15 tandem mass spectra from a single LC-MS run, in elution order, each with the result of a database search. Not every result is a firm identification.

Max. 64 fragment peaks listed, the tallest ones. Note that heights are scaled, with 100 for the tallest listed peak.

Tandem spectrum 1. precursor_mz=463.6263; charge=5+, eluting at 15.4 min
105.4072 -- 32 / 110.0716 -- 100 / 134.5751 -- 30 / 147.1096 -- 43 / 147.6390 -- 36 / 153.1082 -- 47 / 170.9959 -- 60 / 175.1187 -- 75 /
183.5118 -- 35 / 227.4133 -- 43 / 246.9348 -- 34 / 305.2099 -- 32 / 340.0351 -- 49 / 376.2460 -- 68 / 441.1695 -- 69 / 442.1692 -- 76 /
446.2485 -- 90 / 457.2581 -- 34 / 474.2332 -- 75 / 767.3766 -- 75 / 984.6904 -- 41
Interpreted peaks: nothing assigned
Possible identities: no reliable match

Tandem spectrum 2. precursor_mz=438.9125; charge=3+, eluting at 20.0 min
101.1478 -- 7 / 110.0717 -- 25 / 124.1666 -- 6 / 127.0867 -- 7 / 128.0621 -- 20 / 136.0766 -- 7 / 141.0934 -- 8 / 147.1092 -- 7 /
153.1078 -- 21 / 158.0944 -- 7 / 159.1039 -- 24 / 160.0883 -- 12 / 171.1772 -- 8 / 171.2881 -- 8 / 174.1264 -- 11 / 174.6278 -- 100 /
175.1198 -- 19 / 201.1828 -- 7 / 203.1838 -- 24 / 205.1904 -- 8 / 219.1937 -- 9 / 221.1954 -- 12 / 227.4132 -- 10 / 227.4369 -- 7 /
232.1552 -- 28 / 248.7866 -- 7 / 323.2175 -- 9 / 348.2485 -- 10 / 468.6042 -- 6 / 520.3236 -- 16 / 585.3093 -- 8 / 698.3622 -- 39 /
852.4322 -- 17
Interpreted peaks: nothing assigned
Possible identities: no reliable match

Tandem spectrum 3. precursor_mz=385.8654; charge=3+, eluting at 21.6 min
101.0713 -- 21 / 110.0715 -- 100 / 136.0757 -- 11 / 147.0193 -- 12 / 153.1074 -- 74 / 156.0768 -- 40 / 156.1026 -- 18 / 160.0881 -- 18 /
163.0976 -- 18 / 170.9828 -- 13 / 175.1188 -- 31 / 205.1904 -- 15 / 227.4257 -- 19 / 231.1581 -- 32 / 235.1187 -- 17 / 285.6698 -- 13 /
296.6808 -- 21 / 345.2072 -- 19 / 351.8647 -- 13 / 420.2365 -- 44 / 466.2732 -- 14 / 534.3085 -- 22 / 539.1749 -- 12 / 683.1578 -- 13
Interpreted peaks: nothing assigned
Possible identities: no reliable match

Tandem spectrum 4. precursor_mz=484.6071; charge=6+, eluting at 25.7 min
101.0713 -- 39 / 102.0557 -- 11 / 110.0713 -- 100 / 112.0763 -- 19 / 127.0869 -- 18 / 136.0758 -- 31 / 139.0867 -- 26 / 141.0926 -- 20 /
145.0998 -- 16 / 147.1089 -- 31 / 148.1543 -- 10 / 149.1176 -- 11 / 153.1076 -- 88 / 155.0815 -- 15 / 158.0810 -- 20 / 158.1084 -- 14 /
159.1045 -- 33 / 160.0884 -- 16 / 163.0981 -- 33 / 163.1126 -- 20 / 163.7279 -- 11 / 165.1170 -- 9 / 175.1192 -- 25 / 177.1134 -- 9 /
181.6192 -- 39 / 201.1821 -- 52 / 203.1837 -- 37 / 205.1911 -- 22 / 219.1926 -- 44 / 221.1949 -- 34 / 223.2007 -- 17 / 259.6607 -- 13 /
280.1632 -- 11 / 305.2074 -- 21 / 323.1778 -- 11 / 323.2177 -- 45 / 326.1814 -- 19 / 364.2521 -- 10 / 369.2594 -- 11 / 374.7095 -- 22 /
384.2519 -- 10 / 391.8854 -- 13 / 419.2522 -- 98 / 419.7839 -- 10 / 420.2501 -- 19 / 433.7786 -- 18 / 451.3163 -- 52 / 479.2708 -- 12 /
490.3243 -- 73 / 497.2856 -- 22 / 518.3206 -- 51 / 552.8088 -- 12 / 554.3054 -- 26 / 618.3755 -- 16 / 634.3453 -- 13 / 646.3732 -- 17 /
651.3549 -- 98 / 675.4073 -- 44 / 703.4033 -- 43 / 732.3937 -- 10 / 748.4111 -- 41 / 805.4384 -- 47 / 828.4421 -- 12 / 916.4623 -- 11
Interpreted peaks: nothing assigned
Possible identities: unidentified

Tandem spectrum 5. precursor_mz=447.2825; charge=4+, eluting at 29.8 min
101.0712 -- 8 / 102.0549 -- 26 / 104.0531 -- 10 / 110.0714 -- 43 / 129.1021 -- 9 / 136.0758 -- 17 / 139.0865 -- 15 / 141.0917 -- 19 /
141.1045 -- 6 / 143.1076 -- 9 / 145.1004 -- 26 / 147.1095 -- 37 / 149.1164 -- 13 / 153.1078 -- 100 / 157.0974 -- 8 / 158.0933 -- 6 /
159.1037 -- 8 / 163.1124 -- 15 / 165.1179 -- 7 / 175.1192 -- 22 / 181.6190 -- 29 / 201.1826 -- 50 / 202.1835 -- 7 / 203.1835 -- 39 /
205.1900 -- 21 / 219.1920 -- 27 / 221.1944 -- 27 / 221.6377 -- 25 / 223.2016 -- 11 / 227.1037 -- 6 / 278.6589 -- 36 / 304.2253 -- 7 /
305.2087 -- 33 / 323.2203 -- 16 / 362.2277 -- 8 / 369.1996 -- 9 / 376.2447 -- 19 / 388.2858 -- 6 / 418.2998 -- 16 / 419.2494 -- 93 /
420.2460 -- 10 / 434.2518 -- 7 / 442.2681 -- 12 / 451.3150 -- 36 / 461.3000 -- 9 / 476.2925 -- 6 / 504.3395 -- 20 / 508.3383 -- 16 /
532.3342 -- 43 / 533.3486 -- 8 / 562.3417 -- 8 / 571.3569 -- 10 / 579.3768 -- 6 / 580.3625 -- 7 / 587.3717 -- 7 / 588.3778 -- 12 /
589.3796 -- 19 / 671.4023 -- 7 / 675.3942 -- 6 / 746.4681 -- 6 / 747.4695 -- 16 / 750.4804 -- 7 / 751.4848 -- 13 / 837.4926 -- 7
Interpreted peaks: 451.3150 y1, 580.3625 y2, 571.3569 y4^2, 419.2494 b1, 532.3342 b2, 562.3417 y2-H2O, 504.3395 a2, 102.0549 imm. E, 305.2087 intact tag
Possible identities: {"[+304.2054]-NLLK[+304.2054]EEK[+304.2054]": "80%"}

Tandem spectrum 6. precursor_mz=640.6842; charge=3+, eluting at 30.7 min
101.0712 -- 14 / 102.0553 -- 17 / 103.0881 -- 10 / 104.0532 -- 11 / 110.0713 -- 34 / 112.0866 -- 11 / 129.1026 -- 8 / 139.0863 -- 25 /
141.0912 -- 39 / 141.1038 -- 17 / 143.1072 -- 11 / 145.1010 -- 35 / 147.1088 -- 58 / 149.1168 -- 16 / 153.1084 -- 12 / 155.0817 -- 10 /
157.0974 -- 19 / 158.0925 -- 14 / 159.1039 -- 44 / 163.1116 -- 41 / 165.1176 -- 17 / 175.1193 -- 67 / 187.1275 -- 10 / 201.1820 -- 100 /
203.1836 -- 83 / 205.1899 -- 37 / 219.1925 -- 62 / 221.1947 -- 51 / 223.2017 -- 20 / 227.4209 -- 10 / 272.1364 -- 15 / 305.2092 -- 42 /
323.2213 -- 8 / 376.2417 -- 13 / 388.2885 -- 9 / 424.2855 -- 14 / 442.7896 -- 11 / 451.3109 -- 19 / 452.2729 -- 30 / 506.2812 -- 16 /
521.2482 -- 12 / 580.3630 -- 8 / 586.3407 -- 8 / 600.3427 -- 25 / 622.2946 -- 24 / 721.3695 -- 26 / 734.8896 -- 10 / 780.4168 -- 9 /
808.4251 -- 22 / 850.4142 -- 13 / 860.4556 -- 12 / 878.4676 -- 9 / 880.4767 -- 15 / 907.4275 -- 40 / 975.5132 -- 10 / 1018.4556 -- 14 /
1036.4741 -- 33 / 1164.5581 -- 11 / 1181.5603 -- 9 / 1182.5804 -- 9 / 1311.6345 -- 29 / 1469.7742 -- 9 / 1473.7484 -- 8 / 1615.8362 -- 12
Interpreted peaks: 175.1193 y1, 521.2482 y4, 622.2946 y5, 721.3695 y6, 850.4142 y7, 907.4275 y8, 1036.4741 y9, 734.8896 y10^2, 452.2729 b1, 442.7896 b2^2, 600.3427 b5^2, 158.0925 y1-NH3, 272.1364 y2-NH3, 1018.4556 y9-H2O, 424.2855 a1, 102.0553 imm. E, 104.0532 imm. M, 112.0866 imm. R-NH3, 305.2092 intact tag
Possible identities: {"[+304.2054]-FK[+304.2054]EGEVTTMNR": "99%"}

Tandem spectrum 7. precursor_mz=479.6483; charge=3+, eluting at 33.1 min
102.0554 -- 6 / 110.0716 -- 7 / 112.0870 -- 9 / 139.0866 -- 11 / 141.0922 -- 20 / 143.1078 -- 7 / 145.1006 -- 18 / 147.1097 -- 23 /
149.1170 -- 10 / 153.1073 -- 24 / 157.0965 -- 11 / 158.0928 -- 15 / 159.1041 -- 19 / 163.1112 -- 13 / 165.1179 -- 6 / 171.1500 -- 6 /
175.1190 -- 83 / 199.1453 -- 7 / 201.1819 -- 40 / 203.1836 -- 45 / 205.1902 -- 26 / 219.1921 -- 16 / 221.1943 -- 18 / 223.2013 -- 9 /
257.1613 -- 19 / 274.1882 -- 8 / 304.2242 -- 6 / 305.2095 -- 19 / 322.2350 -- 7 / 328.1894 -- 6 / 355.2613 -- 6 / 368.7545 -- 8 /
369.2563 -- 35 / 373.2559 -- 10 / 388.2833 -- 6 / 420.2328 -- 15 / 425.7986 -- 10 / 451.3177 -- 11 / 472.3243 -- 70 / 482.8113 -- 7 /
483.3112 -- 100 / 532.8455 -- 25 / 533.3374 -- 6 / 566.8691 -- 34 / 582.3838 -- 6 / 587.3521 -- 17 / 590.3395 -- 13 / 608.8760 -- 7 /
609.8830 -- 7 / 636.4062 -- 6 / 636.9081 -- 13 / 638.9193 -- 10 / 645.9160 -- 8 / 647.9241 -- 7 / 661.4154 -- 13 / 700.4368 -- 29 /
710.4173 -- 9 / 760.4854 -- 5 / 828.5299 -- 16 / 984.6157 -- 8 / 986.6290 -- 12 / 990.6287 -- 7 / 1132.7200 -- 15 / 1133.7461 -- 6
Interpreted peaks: 175.1190 y1, 274.1882 y2, 373.2559 y3, 472.3243 y4, 587.3521 y5, 700.4368 y6, 369.2563 b1^2, 425.7986 b2^2, 483.3112 b3^2, 532.8455 b4^2, 582.3838 b5^2, 158.0928 y1-NH3, 257.1613 y2-NH3, 328.1894 internal-LDV, 112.0870 imm. R-NH3
Possible identities: {"[+304.2054]-K[+304.2054]LDVVVR": "95%"}

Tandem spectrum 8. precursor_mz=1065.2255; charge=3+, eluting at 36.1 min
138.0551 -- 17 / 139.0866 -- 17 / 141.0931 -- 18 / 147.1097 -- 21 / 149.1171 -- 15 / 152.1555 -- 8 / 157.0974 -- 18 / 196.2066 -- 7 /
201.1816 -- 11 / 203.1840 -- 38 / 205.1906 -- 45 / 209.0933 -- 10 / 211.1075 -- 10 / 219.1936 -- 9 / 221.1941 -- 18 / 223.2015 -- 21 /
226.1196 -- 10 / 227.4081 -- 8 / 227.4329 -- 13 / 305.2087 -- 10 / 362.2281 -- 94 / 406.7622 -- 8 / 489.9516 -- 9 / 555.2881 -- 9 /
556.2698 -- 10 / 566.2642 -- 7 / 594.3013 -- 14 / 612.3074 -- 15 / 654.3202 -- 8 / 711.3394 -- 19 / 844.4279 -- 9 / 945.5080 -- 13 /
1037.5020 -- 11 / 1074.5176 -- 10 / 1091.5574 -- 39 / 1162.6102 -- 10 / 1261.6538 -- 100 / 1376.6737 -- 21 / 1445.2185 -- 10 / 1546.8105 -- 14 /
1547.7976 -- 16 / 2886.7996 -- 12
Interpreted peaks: nothing assigned
Possible identities: no reliable match

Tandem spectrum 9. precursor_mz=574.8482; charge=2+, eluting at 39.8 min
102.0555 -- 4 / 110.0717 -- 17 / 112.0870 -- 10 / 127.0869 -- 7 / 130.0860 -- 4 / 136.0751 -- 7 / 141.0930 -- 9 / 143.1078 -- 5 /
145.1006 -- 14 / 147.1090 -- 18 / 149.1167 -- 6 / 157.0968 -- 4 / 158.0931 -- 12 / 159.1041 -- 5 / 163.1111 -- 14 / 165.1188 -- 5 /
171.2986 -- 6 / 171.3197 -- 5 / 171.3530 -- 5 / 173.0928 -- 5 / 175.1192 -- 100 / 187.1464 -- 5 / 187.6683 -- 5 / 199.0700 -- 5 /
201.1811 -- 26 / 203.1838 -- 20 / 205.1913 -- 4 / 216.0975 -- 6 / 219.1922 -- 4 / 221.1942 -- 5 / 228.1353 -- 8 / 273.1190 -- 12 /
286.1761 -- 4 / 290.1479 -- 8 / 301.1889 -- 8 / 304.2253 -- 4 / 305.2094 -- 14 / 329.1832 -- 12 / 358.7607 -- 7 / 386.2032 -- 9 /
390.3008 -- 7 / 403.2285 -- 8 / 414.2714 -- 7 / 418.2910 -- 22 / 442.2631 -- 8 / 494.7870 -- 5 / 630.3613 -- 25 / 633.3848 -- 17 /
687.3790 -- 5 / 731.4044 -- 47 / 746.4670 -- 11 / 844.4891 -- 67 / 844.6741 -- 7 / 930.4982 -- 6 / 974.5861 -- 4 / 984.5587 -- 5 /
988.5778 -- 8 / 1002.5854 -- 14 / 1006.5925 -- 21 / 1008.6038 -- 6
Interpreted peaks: 175.1192 y1, 290.1479 y2, 403.2285 y3, 630.3613 y6, 731.4044 y7, 418.2910 b1, 633.3848 b4, 746.4670 b5, 974.5861 b7, 158.0931 y1-NH3, 273.1190 y2-NH3, 386.2032 y3-NH3, 390.3008 a1, 216.0975 internal-TGG, 228.1353 internal-GGL, 329.1832 internal-TGGL, 112.0870 imm. R-NH3
Possible identities: {"[+304.2054]-ITGGLLDR": "80%"}

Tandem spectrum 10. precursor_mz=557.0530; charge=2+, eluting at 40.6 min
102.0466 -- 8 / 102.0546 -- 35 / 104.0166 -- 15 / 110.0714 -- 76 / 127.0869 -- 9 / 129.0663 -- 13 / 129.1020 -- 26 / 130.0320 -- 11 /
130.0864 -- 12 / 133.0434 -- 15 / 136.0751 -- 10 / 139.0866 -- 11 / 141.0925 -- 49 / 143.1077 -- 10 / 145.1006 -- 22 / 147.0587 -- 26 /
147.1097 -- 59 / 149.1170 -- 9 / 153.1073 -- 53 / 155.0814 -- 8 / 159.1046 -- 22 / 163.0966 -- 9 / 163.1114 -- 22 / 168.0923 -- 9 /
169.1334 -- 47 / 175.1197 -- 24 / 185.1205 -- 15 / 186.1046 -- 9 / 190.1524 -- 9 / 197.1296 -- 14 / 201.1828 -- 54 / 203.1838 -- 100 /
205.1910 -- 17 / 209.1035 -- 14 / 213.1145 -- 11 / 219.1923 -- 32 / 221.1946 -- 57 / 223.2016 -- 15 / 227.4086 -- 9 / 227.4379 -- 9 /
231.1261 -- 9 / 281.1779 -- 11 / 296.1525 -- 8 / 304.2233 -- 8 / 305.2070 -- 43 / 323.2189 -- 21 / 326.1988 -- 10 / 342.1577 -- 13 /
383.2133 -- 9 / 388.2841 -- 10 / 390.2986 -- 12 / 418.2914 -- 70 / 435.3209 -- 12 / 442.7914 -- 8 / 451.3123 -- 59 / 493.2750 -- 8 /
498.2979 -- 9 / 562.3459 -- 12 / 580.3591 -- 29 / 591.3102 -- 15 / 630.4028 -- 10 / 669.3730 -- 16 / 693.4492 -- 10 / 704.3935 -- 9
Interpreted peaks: nothing assigned
Possible identities: unidentified

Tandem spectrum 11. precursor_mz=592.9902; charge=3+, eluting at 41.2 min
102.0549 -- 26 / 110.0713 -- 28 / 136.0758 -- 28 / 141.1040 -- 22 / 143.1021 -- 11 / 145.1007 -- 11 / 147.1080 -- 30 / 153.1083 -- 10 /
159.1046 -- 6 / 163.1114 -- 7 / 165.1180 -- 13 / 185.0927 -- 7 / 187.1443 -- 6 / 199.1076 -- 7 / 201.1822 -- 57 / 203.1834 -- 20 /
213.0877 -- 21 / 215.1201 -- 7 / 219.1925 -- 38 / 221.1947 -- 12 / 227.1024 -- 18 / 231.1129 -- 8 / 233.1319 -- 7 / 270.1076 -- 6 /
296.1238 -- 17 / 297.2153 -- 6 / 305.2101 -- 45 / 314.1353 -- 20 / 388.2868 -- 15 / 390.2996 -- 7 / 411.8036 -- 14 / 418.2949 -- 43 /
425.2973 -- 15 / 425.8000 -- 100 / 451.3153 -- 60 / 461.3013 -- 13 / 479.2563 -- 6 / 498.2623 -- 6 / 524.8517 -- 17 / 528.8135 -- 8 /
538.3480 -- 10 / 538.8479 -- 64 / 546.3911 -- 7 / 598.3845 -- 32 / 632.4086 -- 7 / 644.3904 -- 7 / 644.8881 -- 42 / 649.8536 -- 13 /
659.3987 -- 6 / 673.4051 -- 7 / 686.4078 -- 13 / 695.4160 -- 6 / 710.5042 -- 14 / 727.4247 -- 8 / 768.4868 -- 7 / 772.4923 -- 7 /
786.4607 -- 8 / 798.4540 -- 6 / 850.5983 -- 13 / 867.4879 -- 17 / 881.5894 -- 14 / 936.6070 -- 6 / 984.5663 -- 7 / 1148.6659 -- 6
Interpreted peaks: nothing assigned
Possible identities: no reliable match

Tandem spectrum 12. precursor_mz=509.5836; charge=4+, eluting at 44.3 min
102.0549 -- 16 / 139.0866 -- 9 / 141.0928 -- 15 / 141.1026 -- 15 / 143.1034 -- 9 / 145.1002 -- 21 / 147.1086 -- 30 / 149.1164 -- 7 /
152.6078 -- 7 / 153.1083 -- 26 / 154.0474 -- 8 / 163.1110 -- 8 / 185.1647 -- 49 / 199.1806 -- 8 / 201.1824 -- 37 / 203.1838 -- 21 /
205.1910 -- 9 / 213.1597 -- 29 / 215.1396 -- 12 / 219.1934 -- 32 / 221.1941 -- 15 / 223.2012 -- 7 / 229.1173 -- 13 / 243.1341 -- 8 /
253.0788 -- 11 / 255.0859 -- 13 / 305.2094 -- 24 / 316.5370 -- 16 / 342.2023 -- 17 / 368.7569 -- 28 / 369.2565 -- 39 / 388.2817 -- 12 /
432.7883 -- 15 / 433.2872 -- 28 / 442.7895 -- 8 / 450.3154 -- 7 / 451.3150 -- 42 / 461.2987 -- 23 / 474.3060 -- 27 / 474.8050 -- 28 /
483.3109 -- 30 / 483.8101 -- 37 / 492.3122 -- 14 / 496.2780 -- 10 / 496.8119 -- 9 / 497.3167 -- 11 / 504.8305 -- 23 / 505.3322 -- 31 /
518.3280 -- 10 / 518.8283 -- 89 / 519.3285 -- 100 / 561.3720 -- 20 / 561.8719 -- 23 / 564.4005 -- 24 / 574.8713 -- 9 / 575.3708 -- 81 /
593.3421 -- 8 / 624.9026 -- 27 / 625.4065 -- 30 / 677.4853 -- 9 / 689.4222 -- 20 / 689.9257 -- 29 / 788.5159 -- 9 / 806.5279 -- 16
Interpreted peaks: nothing assigned
Possible identities: no peptide assigned

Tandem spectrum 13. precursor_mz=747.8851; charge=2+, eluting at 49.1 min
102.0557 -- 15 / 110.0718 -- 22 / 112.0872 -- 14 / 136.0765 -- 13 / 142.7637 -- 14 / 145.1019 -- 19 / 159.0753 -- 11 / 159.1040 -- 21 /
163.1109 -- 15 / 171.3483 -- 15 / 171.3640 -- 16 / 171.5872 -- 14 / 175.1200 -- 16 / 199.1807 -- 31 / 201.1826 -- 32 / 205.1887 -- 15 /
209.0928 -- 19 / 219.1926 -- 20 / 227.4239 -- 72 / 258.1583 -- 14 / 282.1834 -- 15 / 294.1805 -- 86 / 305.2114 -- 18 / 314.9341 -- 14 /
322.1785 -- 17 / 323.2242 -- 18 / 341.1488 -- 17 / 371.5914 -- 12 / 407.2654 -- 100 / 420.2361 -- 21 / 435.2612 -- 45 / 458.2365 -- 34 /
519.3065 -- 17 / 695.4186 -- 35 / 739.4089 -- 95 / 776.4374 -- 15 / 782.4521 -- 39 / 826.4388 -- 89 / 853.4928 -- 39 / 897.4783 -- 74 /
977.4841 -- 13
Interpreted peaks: nothing assigned
Possible identities: not identified

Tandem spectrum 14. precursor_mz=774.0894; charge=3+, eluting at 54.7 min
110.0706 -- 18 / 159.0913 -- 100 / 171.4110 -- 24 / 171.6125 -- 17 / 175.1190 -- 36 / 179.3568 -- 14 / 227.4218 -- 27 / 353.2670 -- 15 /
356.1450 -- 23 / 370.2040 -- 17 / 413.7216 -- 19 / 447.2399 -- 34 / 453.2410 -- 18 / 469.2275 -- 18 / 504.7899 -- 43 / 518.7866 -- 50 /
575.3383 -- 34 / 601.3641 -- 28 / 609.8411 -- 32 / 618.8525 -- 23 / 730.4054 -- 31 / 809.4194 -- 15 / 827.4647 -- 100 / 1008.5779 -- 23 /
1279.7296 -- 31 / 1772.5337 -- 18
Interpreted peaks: 175.1190 y1, 601.3641 y5, 730.4054 y6, 827.4647 y7, 370.2040 b3^2, 413.7216 b4^2, 518.7866 b6^2, 575.3383 b7^2, 618.8525 b8^2, 171.6125 y3-NH3^2, 809.4194 b4-NH3, 453.2410 b5-H2O^2, 609.8411 b8-H2O^2, 356.1450 internal-PEE, 469.2275 internal-PEEL, 159.0913 imm. W
Possible identities: {"[+304.2054]-YRDSPLISAWPEELIAR": "99%"}

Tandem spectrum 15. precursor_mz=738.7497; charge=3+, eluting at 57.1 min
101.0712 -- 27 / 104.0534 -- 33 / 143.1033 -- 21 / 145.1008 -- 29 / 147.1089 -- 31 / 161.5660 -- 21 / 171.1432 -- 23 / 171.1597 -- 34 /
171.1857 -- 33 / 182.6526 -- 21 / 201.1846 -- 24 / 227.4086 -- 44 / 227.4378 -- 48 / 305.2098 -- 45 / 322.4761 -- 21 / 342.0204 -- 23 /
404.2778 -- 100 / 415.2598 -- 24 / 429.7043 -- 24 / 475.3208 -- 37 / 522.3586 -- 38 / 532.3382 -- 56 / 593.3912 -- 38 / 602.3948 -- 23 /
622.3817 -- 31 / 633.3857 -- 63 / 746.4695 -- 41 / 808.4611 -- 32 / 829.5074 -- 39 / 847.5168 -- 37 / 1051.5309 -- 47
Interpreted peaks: 522.3586 y2, 593.3912 y3, 404.2778 b1, 475.3208 b2, 622.3817 b3, 808.4611 b4, 1051.5309 b6, 101.0712 imm. Q, 305.2098 intact tag
Possible identities: {"[+304.2054]-VAFWNELLSQEAAK[+304.2054]": "85%"}

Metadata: The sample analysed here came from Capra hircus. Proteolysis was carried out with trypsin. Recorded on Q Exactive HF.